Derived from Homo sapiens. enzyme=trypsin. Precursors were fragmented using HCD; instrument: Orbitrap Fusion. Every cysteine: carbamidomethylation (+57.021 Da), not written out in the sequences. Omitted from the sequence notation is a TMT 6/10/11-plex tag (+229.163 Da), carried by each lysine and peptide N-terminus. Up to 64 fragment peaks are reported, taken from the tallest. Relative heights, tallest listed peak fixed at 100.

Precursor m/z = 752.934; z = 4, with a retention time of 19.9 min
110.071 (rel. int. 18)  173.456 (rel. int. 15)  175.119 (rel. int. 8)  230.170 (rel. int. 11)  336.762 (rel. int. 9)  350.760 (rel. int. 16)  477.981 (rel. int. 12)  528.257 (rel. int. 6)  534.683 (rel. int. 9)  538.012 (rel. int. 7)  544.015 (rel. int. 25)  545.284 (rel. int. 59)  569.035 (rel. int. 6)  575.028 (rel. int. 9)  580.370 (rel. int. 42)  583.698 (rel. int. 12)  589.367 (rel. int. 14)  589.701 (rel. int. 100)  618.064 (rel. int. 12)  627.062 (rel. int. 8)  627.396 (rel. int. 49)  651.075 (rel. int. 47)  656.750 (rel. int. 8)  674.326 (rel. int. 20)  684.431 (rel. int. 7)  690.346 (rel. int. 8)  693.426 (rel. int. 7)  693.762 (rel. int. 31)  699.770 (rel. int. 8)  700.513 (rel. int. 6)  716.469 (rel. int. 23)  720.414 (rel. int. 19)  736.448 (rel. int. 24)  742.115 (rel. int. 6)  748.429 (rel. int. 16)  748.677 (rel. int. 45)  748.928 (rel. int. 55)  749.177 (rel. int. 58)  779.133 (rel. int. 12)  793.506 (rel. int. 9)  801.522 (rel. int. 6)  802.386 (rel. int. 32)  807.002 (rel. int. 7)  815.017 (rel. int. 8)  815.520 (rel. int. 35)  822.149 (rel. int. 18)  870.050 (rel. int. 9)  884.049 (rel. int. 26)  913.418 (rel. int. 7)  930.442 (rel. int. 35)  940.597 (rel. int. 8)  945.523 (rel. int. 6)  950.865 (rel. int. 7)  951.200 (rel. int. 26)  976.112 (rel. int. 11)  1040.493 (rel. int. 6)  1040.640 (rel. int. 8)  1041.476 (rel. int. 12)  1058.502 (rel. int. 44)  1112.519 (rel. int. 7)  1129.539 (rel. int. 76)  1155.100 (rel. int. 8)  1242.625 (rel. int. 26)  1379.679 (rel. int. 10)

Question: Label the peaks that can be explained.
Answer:
110.071  imm(H)
175.119  y1
230.170  whole tag
350.760  b2²⁺
477.981  b6³⁺
528.257  y4-NH3
544.015  b8³⁺
545.284  y4
589.701  b9³⁺
627.396  b10³⁺
651.075  b11³⁺
674.326  y5
690.346  y11²⁺
693.762  b12³⁺
700.513  b2
716.469  b6²⁺
736.448  b13³⁺
748.429  prec-H2O⁴⁺
748.677  prec-NH3⁴⁺
748.928  prec-NH3⁴⁺+i
749.177  prec-NH3⁴⁺+2i
779.133  b14³⁺
802.386  y6
807.002  b8-NH3²⁺
815.520  b8²⁺
822.149  b15³⁺
884.049  b9²⁺
913.418  y7-NH3
930.442  y7
940.597  b10²⁺
976.112  b11²⁺
1040.493  y8-H2O
1041.476  y8-NH3
1058.502  y8
1112.519  y9-NH3
1129.539  y9
1155.100  y17²⁺
1242.625  y10
1379.679  y11

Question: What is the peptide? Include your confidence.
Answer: KLPYKNPTHLAQQQEPWSR
Assignment confidence: secure